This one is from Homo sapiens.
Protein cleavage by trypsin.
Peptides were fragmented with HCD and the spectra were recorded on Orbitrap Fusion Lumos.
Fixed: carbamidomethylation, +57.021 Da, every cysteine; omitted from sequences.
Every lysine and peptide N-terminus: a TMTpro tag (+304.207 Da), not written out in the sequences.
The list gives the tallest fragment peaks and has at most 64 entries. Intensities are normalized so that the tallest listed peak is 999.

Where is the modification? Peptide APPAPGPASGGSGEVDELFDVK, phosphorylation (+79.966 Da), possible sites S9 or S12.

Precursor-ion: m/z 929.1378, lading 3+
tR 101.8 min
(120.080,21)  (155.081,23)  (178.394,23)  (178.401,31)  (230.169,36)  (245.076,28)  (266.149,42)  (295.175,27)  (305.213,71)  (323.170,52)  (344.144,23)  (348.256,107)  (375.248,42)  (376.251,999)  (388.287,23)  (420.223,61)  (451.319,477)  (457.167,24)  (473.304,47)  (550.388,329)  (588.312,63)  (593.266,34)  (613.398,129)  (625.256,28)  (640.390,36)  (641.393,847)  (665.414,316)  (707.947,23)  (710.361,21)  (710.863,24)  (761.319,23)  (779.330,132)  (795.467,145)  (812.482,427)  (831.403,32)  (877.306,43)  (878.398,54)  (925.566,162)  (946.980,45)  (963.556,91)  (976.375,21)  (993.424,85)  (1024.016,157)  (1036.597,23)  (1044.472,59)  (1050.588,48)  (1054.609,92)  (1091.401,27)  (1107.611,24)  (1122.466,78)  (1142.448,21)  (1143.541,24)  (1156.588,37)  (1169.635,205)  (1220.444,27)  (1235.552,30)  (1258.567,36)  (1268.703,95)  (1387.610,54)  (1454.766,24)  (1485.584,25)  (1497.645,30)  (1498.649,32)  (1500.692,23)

The modification must be on S12, not on S9, to fit b9 at 1050.588 and b10 at 1107.611. The modified residue is S12: APPAPGPASGGS[Phospho]GEVDELFDVK.

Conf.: 99%
What each peak is: {"376.251": "b1", "641.393": "b4", "451.319": "y1", "812.482": "y4", "550.388": "y2", "665.414": "y3", "1169.635": "y7", "925.566": "y5", "1024.016": "y18-98^2", "795.467": "b6", "613.398": "a4", "348.256": "a1", "1268.703": "y8", "1054.609": "y6", "963.556": "b8", "305.213": "tag ion", "420.223": "int(PPAPG)", "323.170": "int(PAPG)", "1050.588": "b9", "473.304": "b2", "946.980": "y16-98^2", "266.149": "int(PPA)", "1156.588": "y21-98^2", "245.076": "int(DE)", "1454.766": "y10", "1107.611": "b10", "1036.597": "y6-18", "344.144": "int(EVD)", "155.081": "int(PG)", "120.080": "imm F"}